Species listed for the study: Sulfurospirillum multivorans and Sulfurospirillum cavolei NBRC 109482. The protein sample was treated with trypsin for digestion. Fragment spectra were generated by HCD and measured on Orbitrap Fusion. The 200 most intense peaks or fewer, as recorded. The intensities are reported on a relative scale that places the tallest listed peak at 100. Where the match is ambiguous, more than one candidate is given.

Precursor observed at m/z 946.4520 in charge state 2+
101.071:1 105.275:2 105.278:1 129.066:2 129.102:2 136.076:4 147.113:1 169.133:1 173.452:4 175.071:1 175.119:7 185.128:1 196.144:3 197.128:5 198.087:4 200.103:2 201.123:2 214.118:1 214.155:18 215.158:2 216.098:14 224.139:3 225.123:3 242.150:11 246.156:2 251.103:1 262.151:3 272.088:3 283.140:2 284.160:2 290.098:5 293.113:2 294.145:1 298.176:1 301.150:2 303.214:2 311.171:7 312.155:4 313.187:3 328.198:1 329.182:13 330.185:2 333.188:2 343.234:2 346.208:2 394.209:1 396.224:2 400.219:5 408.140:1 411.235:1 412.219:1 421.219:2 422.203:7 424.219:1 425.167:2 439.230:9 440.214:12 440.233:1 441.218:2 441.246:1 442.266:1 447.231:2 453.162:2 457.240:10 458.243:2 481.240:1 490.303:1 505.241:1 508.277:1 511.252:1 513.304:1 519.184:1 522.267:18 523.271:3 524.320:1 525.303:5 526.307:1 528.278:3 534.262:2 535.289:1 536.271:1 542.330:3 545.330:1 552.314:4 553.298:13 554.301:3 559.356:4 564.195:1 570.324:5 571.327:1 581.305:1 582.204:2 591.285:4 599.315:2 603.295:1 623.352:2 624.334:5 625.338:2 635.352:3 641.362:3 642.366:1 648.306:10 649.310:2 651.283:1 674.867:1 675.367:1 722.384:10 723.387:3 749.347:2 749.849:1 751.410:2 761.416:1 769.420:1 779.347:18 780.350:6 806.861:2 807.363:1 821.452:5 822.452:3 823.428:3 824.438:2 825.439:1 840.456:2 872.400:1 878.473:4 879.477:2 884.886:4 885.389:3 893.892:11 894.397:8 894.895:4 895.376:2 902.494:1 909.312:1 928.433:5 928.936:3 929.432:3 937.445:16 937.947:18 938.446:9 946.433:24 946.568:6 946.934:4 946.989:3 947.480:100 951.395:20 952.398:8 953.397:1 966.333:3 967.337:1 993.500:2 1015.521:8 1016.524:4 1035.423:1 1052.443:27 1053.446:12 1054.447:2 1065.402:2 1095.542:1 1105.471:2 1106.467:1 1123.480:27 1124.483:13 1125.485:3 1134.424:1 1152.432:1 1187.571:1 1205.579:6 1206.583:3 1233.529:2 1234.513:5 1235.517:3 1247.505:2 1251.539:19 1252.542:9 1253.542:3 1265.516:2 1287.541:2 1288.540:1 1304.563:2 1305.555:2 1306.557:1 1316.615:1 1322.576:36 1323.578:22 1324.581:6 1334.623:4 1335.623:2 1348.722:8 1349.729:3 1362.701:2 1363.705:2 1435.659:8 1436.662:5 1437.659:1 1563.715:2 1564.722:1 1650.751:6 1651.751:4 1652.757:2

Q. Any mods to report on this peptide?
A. No modifications to list.

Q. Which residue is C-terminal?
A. Residue: arginine (R).

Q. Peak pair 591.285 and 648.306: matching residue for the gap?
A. Gap of 57.021 observed, consistent with residue mass 57.021 for glycine (G).

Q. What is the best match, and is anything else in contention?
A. QISQIAQATGDMGGSNASR (0.99)

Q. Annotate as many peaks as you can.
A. a1 101.071, y1 175.119, internal IA 185.128, internal SQ-H2O 198.087, internal AQ 200.103, internal IS 201.123, a2 214.155, a2 isotope 215.158, internal SQ 216.098, b2-H2O 224.139, b2-NH3 225.123, b2 242.150, y2 262.151, internal QAT-H2O 283.140, internal QAT 301.150, b3-H2O 311.171, b3-NH3 312.155, internal QIA 313.187, b3 329.182, b3 isotope 330.185, y3 333.188, internal SQIA 400.219, b4-H2O 439.230, b4-NH3 440.214, b4-H2O isotope 440.233, b4-NH3 isotope 441.218, internal QIAQ 441.246, internal ISQI 442.266, y4 447.231, b4 457.240, b4 isotope 458.243, y5 534.262, a5 542.330, b5-H2O 552.314, b5-NH3 553.298, b5-NH3 isotope 554.301, b5 570.324, b5 isotope 571.327, y6 591.285, b6-H2O 623.352, b6-NH3 624.334, b6-NH3 isotope 625.338, b6 641.362, b6 isotope 642.366, y7 648.306, y7 isotope 649.310, b7-H2O 751.410, b7 769.420, y8 779.347, y8 isotope 780.350, b8-NH3 823.428, b8-NH3 isotope 824.438, b8-NH3 2nd isotope 825.439, b8 840.456, p-H2O^2 937.445, p-H2O^2 isotope 937.947, p-H2O^2 2nd isotope 938.446, y10 951.395, y10 isotope 952.398, y10 2nd isotope 953.397, y11-NH3 1035.423, y11 1052.443, y11 isotope 1053.446, y11 2nd isotope 1054.447, b11-H2O 1095.542, y12-H2O 1105.471, y12-H2O isotope 1106.467, y12 1123.480, y12 isotope 1124.483, y12 2nd isotope 1125.485, y13-H2O 1233.529, y13-NH3 1234.513, y13-NH3 isotope 1235.517, y13 1251.539, y13 isotope 1252.542, y13 2nd isotope 1253.542, y14-H2O 1304.563, y14-NH3 1305.555, y14-NH3 isotope 1306.557, y14 1322.576, y14 isotope 1323.578, y14 2nd isotope 1324.581, y15 1435.659, y15 isotope 1436.662, y15 2nd isotope 1437.659, y16 1563.715, y16 isotope 1564.722, y17 1650.751, y17 isotope 1651.751, y17 2nd isotope 1652.757

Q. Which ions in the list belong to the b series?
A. b2, b3, b4, b5, b6, b7 and b8.

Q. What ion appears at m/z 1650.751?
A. For m/z 1650.751, the assignment is y17: the last 17 residues (SQIAQATGDMGGSNASR), charge 1+.